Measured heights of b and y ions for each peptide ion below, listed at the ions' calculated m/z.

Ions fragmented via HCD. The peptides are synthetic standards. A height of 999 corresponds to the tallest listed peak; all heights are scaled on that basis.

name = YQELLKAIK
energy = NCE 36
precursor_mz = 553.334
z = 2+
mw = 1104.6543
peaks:
147.113 = 539 (y1)
260.197 = 170 (y2)
292.129 = 719 (b2)
331.234 = 330 (y3)
421.172 = 300 (b3)
459.329 = 410 (y4)
471.803 = 60 (y8²⁺)
534.256 = 100 (b4)
572.413 = 350 (y5)
685.497 = 360 (y6)
814.540 = 999 (y7)
846.472 = 150 (b7)
942.598 = 140 (y8)
959.556 = 20 (b8)

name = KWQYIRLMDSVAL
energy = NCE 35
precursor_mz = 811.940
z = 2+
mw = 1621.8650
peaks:
132.102 = 541 (y1)
203.139 = 833 (y2)
315.182 = 250 (b2)
443.240 = 166 (b3)
560.310 = 125 (b8²⁺)
606.303 = 83 (b4)
617.824 = 666 (b9²⁺)
661.340 = 999 (b10²⁺)
710.874 = 333 (b11²⁺)
746.392 = 208 (b12²⁺)
875.489 = 250 (b6)
904.492 = 291 (y8)
1017.576 = 291 (y9)
1119.613 = 125 (b8)
1180.639 = 541 (y10)
1234.640 = 375 (b9)
1308.698 = 666 (y11)
1321.672 = 291 (b10)
1494.777 = 250 (y12)

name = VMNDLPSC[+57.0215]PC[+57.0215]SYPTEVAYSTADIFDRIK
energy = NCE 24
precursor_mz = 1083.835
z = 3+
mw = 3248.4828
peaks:
147.113 = 19 (y1)
231.116 = 135 (b2)
345.159 = 58 (b3)
416.298 = 77 (y3)
460.186 = 480 (b4)
573.270 = 461 (b5)
583.314 = 38 (y10²⁺)
664.846 = 19 (y11²⁺)
678.393 = 19 (y5)
700.364 = 38 (y12²⁺)
749.899 = 19 (y13²⁺)
791.477 = 58 (y6)
913.470 = 77 (y16²⁺)
917.386 = 115 (b8)
977.541 = 19 (y8)
995.002 = 19 (y17²⁺)
1038.518 = 38 (y18²⁺)
1118.533 = 19 (y19²⁺)
1165.621 = 77 (y10)
1167.060 = 519 (y20²⁺)
1247.075 = 96 (y21²⁺)
1290.591 = 58 (y22²⁺)
1328.684 = 38 (y11)
1339.117 = 999 (y23²⁺)
1395.659 = 58 (y24²⁺)
1399.722 = 38 (y12)
1751.707 = 19 (b15)
1825.933 = 38 (y16)

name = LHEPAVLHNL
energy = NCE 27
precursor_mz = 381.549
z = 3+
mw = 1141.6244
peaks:
132.102 = 150 (y1)
239.126 = 210 (b4²⁺)
246.145 = 50 (y2)
251.150 = 999 (b2)
298.182 = 60 (y5²⁺)
380.193 = 609 (b3)
383.204 = 370 (y3)
449.251 = 80 (b8²⁺)
477.246 = 340 (b4)
496.288 = 569 (y4)
506.272 = 80 (b9²⁺)
548.283 = 759 (b5)
595.356 = 280 (y5)
647.351 = 60 (b6)
760.435 = 30 (b7)

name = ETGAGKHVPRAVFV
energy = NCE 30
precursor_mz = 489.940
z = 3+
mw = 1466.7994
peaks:
118.086 = 383 (y1)
231.098 = 50 (b2)
265.155 = 192 (y2)
344.711 = 50 (y6²⁺)
462.774 = 61 (y8²⁺)
526.822 = 20 (y9²⁺)
552.799 = 30 (b11²⁺)
555.333 = 81 (y10²⁺)
590.851 = 61 (y11²⁺)
591.361 = 50 (y5)
602.333 = 151 (b12²⁺)
619.362 = 616 (y12²⁺)
669.886 = 202 (y13²⁺)
675.867 = 161 (b13²⁺)
681.331 = 20 (b7)
688.414 = 999 (y6)
787.482 = 111 (y7)
924.541 = 91 (y8)